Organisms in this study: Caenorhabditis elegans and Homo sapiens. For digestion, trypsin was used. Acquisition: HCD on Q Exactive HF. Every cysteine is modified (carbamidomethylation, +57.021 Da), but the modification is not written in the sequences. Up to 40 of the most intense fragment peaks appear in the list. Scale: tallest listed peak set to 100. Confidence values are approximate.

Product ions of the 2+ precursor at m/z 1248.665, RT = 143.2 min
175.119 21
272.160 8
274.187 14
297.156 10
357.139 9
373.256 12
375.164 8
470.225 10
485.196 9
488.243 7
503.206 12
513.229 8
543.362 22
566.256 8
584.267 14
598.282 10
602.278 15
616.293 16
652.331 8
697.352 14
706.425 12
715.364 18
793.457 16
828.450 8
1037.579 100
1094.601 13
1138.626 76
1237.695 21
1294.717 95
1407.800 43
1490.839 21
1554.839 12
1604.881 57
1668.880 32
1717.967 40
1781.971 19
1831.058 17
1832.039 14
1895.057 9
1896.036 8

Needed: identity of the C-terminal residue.
That is arginine (R).

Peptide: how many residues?
24 residues in total.

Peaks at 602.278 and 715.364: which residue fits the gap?
With a residue mass of 113.084, leucine or isoleucine (L/I) matches the gap of 113.086.

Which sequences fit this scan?
VGASESALLNM[+15.9949]LGVTPFSYGLVVR
ID confidence: 99%
Competing matches: none close

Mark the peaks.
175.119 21 y1
272.160 8 int. SAL
274.187 14 y2
297.156 10 b4-H2O
357.139 9 n/a
373.256 12 y3
375.164 8 n/a
470.225 10 n/a
485.196 9 n/a
488.243 7 n/a
503.206 12 n/a
513.229 8 b6-H2O
543.362 22 y5
566.256 8 n/a
584.267 14 b7-H2O
598.282 10 n/a
602.278 15 b7
616.293 16 n/a
652.331 8 n/a
697.352 14 b8-H2O
706.425 12 y6
715.364 18 b8
793.457 16 y7
828.450 8 b9
1037.579 100 y9
1094.601 13 n/a
1138.626 76 y10
1237.695 21 y11
1294.717 95 y12
1407.800 43 y13
1490.839 21 y14-CH4SO
1554.839 12 y14
1604.881 57 y15-CH4SO
1668.880 32 y15
1717.967 40 y16-CH4SO
1781.971 19 y16
1831.058 17 y17-CH4SO
1832.039 14 n/a
1895.057 9 y17
1896.036 8 n/a